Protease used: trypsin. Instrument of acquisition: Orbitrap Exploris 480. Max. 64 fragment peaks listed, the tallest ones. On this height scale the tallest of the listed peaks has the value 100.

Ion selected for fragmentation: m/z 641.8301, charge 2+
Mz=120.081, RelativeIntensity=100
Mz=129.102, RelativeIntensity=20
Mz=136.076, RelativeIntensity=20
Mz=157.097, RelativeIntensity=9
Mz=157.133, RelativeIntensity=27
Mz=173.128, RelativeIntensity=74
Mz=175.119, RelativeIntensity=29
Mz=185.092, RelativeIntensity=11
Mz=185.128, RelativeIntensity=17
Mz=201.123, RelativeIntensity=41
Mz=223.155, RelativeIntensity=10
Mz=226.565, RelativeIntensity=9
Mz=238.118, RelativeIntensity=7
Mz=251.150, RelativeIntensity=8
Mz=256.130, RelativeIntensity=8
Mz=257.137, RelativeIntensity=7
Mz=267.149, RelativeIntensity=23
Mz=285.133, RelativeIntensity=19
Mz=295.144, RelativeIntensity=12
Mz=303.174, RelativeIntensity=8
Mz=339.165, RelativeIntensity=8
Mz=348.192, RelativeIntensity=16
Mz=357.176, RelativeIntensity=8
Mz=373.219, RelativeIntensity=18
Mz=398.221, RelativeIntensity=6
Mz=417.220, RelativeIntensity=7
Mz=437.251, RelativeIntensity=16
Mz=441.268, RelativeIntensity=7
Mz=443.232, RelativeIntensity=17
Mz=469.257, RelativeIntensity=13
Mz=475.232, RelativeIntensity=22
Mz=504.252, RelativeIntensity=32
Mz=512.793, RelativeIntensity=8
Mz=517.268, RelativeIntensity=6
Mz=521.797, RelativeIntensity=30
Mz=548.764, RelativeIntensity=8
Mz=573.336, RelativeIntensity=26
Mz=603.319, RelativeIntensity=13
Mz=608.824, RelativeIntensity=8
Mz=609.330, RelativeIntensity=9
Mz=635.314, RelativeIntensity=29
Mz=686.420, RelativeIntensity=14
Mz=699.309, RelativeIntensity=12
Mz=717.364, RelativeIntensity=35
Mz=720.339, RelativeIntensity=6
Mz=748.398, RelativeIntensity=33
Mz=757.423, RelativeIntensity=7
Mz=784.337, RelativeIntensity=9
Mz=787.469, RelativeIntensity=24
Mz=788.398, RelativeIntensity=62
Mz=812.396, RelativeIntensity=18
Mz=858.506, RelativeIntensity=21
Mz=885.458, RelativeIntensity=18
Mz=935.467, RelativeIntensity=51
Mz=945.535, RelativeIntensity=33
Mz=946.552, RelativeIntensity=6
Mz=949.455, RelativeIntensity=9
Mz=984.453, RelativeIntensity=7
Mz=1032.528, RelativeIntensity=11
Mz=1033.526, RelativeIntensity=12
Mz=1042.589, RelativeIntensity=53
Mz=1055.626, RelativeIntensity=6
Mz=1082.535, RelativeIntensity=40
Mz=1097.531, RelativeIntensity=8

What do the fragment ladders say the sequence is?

Charge 2+ and m/z 641.8301 put the neutral mass of the precursor at 1281.646 Da.

With water plus a proton (19.018) as the starting point, the y ladder from the C-terminus reads:
y1 175.119: +156.101 = R
y2 303.174: +128.055 = Q
y3 417.220: +114.046 = N
y4 504.252: +87.032 = S
y5 603.319: +99.067 = V
y6 717.364: +114.045 = N
y7 788.398: +71.034 = A
y8 935.467: +147.069 = F
y9 1082.535: +147.068 = F
From: last y ion; to: whole peptide (MH+); difference: 200.12 = maybe L/I + S, or T + V; order not shown

b series, N-terminal residue first, counted from a proton (1.007):
b2 201.123: +200.116 = maybe L/I + S, or T + V; order not shown
b3 348.192: +147.069 = F

From these steps alone: <200.116>FFANVSNQR.

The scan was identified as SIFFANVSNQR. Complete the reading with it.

SI weighs 200.116, for the gap of 200.116.
Total: 1281.647 Da calculated, 1281.646 Da from the precursor.

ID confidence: secure
Marked peaks: imm(F) 120.081 | a2 173.128 | y7 788.398 | y8 935.467 | b2 201.123 | y9 1082.535 | y6 717.364 | y4 504.252 | y1 175.119 | internal FF-CO 267.149 | b3 348.192 | y5 603.319 | internal FF 295.144 | y2 303.174 | y3 417.220
Probably co-isolated: AGIPSATISIPTR, 2+, precursor 642.37. Ions: y3 373.219 | y5 573.336 | y6 686.420 | y7 787.469 | y8 858.506 | y9 945.535 | y10 1042.589